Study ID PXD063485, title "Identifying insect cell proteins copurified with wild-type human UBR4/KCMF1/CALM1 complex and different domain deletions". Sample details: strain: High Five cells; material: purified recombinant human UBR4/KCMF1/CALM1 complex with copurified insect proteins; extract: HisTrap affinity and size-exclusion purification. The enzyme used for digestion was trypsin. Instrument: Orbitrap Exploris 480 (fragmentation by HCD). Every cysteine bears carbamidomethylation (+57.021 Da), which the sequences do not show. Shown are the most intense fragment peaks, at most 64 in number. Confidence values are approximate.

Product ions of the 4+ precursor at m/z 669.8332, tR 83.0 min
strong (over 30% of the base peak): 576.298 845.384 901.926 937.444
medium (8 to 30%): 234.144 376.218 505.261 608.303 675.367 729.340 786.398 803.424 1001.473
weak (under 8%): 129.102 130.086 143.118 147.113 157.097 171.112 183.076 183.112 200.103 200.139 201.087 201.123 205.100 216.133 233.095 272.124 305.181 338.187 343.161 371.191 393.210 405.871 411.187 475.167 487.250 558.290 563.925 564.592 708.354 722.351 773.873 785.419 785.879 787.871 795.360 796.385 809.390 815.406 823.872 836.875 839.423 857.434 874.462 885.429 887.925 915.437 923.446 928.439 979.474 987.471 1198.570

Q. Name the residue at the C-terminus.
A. Lysine [K].

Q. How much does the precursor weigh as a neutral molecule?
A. M = (m/z − 1.00728) × 4 = 2675.304 Da.

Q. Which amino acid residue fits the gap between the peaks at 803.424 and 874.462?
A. With a residue mass of 71.037, alanine (A) matches the gap of 71.038.

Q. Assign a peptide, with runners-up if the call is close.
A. TMGGGGRSRQVQPMMDLAQVAEAASK
Certainty: near certain

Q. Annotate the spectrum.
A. 147.113 y1, 234.144 y2, 305.181 y3, 376.218 y4, 505.261 y5, 576.298 y6, 675.367 y7, 338.187 y7++, 803.424 y8, 874.462 y9, 815.406 y24+++, 233.095 b2, 608.303 b12++, 405.871 b12+++, 722.351 b14++, 787.871 b15++, 845.384 b16++, 563.925 b16+++, 901.926 b17++, 937.444 b18++, 1001.473 b19++, 129.102 y1-H2O, 130.086 y1-NH3, 216.133 y2-H2O, 487.250 y5-H2O, 558.290 y6-H2O, 785.419 y8-H2O, 786.398 y8-NH3, 393.210 y8-H2O++, 857.434 y9-NH3, 1198.570 b12-NH3, 836.875 b16-NH3++, 928.439 b18-H2O++, 205.100 a2, 143.118 int VA-CO, 171.112 int VA, 183.076 int AE-H2O, 200.103 int AQ, 201.087 int AE, 272.124 int AEA, 343.161 int AEAA, 371.191 int VAEA, 475.167 int PMMD